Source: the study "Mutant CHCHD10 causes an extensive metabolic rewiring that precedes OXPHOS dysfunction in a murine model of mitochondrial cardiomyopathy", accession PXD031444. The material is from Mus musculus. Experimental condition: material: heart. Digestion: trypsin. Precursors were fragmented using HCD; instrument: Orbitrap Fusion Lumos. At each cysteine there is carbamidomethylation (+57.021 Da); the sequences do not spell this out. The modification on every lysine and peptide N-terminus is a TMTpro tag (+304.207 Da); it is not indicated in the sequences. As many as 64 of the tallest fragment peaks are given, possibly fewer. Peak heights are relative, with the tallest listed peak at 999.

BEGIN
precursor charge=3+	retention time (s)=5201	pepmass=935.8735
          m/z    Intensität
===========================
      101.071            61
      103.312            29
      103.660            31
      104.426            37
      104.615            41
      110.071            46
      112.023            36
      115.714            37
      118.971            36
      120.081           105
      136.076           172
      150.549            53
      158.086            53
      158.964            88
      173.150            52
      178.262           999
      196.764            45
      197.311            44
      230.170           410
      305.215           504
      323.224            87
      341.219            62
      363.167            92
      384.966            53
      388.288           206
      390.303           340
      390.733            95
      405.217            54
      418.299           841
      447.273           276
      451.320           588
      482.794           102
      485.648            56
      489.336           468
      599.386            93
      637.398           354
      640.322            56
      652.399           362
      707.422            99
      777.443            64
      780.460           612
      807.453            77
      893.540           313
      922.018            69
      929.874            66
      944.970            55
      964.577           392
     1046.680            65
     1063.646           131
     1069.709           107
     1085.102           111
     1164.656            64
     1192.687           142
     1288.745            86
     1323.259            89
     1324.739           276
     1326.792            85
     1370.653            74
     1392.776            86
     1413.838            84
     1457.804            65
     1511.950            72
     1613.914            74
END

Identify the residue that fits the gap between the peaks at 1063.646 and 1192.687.
The peaks are 129.041 apart, matching glutamate (E) with residue mass 129.043.

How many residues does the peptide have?
Number of residues: 16.

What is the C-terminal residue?
It is lysine (K).

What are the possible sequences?
IAYQLAVEAESEQKWK
Est. probability: 99%

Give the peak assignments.
101.071: Imm-Q | 136.076: Imm-Y | 305.215: intact tag | 363.167: internal AYQ | 390.303: a1 | 418.299: b1 | 451.320: y1 | 489.336: b2 | 599.386: y4 2+ | 637.398: y2 | 652.399: b3 | 707.422: y6 2+ | 777.443: internal SEQK | 780.460: b4 | 807.453: y8 2+ | 893.540: b5 | 929.874: p-H2O 3+ | 964.577: b6 | 1063.646: b7 | 1069.709: y3 | 1085.102: b14 2+ | 1192.687: b8 | 1326.792: y5 | 1392.776: b10 | 1413.838: y6 | 1613.914: y8

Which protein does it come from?
Coatomer subunit beta' (Copb2, O55029), residues 656 to 671.

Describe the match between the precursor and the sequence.
By calculation the m/z is 935.8704, which means an error of +3.3 ppm.

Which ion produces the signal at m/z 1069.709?
m/z 1069.709 is due to y3, that is, the last 3 residues (KWK), charge 1+.

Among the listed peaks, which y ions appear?
y1, y2, y3, y4, y5, y6 and y8.